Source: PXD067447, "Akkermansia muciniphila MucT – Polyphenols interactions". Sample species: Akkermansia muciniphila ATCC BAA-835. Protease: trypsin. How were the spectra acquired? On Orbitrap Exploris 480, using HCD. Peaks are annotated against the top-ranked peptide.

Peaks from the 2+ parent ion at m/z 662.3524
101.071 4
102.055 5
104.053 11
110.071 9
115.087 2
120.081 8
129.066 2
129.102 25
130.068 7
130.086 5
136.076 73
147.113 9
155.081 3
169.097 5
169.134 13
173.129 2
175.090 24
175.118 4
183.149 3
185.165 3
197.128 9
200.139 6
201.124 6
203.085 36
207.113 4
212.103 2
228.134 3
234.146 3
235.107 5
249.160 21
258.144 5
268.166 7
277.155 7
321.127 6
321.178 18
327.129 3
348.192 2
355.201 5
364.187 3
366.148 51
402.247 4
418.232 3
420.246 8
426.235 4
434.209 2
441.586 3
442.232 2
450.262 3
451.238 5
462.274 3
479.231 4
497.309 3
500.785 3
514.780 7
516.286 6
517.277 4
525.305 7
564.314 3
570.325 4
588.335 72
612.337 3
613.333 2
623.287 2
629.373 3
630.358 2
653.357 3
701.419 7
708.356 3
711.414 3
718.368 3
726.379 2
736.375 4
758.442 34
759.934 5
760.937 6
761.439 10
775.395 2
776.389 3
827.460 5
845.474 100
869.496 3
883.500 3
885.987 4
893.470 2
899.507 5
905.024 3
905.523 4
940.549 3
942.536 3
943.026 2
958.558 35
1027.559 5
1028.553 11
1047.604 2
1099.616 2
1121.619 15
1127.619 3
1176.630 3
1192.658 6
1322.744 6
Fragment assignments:
147.113  y1
234.146  y2
321.178  y3
420.246  y4
588.335  y6
701.419  y7
758.442  y8
845.474  y9
958.558  y10
1121.619  y11
1192.658  y12
203.085  b2
366.148  b3
479.231  b4
623.287  b6
736.375  b7
129.102  y1-H2O
130.086  y1-NH3
570.325  y6-H2O
827.460  y9-H2O
940.549  y10-H2O
175.090  a2
451.238  a4
169.097  internal PA
173.129  internal LS-CO
201.124  internal LS
207.113  internal AY-CO
235.107  internal AY
249.160  internal YL-CO
258.144  internal LSG
268.166  internal GLP
277.155  internal YL
348.192  internal AYL
355.201  internal SGLP
364.187  internal YLS
442.232  internal PAVSS
104.053  imm M
136.076  imm Y
ID: MAYLSGLPAVSSK (prob. 99%)
Mods: none; Calculated monoisotopic mass: 1322.6904 Da; Share of listed intensity explained: 71%; Protein: Thiazole synthase (thiG, B2UQ18); Residues: 236-248; Taxon: Akkermansia muciniphila; Measured neutral mass: 1322.690 Da